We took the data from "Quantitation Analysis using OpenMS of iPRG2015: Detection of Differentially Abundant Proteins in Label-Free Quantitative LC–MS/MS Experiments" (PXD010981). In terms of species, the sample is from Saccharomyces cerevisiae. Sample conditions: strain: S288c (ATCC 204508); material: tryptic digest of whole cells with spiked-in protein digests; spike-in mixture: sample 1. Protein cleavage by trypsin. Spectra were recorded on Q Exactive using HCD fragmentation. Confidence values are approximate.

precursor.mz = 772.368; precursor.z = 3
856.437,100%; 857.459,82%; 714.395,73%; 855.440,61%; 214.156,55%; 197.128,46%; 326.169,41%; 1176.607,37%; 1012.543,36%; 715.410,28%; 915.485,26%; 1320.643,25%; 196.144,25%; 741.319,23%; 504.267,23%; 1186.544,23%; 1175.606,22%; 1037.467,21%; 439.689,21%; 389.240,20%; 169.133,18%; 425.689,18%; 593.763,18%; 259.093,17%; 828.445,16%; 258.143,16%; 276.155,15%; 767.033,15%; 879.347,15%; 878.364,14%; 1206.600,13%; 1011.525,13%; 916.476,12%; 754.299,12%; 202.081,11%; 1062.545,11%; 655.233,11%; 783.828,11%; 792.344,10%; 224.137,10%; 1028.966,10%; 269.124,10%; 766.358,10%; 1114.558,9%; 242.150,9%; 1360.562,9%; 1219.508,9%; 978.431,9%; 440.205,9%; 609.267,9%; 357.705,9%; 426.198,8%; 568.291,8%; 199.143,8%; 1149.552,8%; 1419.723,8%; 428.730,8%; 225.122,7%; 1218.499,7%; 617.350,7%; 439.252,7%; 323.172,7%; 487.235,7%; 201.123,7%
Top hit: QISNSNDHVNGSFSNPLDIEK
Assignment confidence: secure, 99%
Mods: none
Bond coverage: 12 of 20
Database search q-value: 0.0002
Protein's organism: Saccharomyces cerevisiae
Residues the ladder does not order: Q1-I2, S3-H8, G11-S12, E20-K21
Fragment ions: 276.155 (y(2)+), 389.240 (y(3)+), 504.267 (y(4)+), 617.350 (y(5)+), 714.395 (y(6)+), 357.705 (y(6)++), 828.445 (y(7)+), 915.485 (y(8)+), 1062.545 (y(9)+), 1206.600 (y(11)+), 1320.643 (y(12)+), 1419.723 (y(13)+), 1037.467 (y(19)++), 242.150 (b(2)+), 258.143 (y(2)-H2O+), 487.235 (y(4)-NH3+), 1028.966 (y(19)-NH3++), 224.137 (b(2)-H2O+), 225.122 (b(2)-NH3+), 426.198 (b(4)-NH3+), 741.319 (b(7)-H2O+), 439.689 (b(8)-H2O++), 978.431 (b(9)-NH3+), 792.344 (b(15)-H2O++), 214.156 (a(2)+), 766.358 (precursor-H2O+++), 326.169 (internal PLD), 439.252 (internal PLDI)